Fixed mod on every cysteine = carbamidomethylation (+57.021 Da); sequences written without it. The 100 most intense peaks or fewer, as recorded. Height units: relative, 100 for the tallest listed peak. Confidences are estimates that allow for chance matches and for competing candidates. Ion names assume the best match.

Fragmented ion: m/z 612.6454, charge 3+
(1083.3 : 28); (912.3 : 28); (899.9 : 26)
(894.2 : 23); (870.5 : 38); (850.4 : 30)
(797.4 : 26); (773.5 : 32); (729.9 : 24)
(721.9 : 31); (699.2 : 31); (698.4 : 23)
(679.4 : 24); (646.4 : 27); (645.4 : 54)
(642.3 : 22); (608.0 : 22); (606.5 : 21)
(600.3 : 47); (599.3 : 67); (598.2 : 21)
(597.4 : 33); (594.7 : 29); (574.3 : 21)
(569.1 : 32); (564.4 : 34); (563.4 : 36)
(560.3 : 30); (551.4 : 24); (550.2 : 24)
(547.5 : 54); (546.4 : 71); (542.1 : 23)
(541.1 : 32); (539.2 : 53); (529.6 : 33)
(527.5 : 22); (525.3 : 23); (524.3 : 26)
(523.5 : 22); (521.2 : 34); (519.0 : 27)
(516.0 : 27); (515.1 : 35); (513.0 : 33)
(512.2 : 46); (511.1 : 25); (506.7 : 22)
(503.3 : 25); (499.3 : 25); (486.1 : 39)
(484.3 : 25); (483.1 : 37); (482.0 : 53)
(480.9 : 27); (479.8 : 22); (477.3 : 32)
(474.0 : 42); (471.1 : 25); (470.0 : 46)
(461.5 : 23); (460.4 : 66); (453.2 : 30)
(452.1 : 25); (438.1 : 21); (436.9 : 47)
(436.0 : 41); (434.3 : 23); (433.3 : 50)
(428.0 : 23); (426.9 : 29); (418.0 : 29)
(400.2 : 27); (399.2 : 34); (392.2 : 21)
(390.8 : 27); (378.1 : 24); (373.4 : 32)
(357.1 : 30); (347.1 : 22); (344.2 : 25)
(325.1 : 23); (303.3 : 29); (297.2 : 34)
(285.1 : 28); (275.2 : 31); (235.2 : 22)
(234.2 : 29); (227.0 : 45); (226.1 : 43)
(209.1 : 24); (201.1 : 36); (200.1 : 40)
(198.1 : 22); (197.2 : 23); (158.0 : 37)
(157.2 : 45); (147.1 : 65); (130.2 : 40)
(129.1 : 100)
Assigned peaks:
147.1  y1
275.2  y2
433.3  y4
546.4  y5
645.4  y6
773.5  y7
870.5  y8
436.0  y8(2+)
399.2  b3
200.1  b3(2+)
599.3  b5
698.4  b6
453.2  b4-NH3
234.2  a2
646.4  y6 13C
Rank 1: NFHAEVST[+79.9663]PQVLSAKK
Match confidence: 85%
Close rivals: NFHAEVS[+79.9663]TPQVLSAKK (15%)
Localization is not certain.
Modified residues: phosphorylation on T8; Theoretical neutral mass: 1834.8979 Da; Error: +9.0 ppm; Protein match: Homocitrate synthase, cytosolic isozyme (LYS20, P48570); Position in protein: 389-404; Protein's organism: Saccharomyces cerevisiae; Measured neutral mass: 1834.914 Da; Order taken from the database: N1-H3, A4-E5, S7-T8, S13-A14

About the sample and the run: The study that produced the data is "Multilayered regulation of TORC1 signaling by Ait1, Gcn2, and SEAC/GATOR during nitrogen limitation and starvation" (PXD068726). The specimen is from Saccharomyces cerevisiae. Digestion was done with trypsin. Mass spectrometer: Orbitrap Fusion Lumos. Fragment masses are of low resolution, good to about 0.5 m/z.